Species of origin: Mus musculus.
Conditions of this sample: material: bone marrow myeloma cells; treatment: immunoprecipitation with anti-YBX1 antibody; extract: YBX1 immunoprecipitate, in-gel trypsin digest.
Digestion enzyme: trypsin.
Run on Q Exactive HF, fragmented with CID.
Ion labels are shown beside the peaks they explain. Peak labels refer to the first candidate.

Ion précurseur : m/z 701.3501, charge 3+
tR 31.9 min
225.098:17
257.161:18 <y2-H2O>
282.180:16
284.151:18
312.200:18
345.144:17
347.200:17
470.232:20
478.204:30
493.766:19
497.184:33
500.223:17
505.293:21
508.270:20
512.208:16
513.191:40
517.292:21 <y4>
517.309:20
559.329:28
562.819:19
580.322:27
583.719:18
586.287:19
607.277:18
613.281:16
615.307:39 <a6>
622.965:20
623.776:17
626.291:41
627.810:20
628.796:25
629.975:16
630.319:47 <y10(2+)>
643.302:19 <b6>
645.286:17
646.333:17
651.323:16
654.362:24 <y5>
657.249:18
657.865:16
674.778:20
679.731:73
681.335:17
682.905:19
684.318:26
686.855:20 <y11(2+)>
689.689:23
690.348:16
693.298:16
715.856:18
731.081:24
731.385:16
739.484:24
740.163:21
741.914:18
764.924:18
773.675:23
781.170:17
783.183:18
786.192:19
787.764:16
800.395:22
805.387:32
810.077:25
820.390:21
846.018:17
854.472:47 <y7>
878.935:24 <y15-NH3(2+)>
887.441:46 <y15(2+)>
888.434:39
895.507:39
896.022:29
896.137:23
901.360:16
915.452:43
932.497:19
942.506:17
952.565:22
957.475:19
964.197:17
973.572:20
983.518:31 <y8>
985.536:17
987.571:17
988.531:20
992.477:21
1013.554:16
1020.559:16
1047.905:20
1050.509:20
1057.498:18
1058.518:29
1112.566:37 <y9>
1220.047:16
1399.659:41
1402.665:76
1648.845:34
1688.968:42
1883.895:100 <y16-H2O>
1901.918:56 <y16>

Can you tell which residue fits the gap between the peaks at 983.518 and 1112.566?
Observed difference: 129.048. Matching residue: glutamate (E). Residue mass: 129.043.

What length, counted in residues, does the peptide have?
It has 18 residues.

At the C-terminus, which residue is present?
Lysine, written K.

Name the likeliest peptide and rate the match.
* SLQEANSIFEESLHLEQK | 99%

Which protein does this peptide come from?
Ubiquitin carboxyl-terminal hydrolase 54 (Usp54, Q8BL06), residues 738 to 755.

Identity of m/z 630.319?
Peak m/z 630.319 -> y10(2+): the last 10 residues (FEESLHLEQK), charge 2+.

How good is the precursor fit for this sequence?
Theory gives m/z 701.3515; the error is then -2.0 ppm.